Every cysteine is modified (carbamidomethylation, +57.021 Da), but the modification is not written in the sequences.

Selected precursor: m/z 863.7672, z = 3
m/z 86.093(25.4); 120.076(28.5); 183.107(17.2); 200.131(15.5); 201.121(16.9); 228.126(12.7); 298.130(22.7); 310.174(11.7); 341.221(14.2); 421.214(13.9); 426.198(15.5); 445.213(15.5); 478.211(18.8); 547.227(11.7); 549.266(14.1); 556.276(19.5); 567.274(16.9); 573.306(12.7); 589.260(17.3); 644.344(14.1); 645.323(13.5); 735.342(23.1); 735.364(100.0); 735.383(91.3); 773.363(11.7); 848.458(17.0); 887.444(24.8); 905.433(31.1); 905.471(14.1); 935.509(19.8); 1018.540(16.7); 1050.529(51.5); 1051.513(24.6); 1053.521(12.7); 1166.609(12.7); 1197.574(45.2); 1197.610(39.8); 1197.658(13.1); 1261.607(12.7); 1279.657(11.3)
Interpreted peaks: 735.364: y6, 1050.529: y9, 1197.574: y10, 905.433: b8, 589.260: int. PAEQY, 848.458: y7, 567.274: y4, 1018.540: b9, 426.198: int. PAEQ, 341.221: b3, 549.266: y4-H2O, 644.344: b6-H2O, 421.214: y3-NH3, 645.323: b6-NH3, 573.306: b5-H2O, 1261.607: b11-H2O, 310.174: y2, 1279.657: b11
Best candidate: QVISYAQDIFNLFN(+0.98)SIPAEQYK
Confidence: 90%
Mods: deamidation on N14
Elemental formula: C120H177N27O37
Calculated monoisotopic mass: 2588.2799 Da
Explained intensity: 47%
Backbone bonds with an ion: 10 of 21
Residues the ladder does not order: Q1-I3, S4-D8, F10-N11, N14-S15, P17-A18, E19-Q20, Y21-K22

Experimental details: The sample: organism: Helicobacter pylori. Enzyme: trypsin.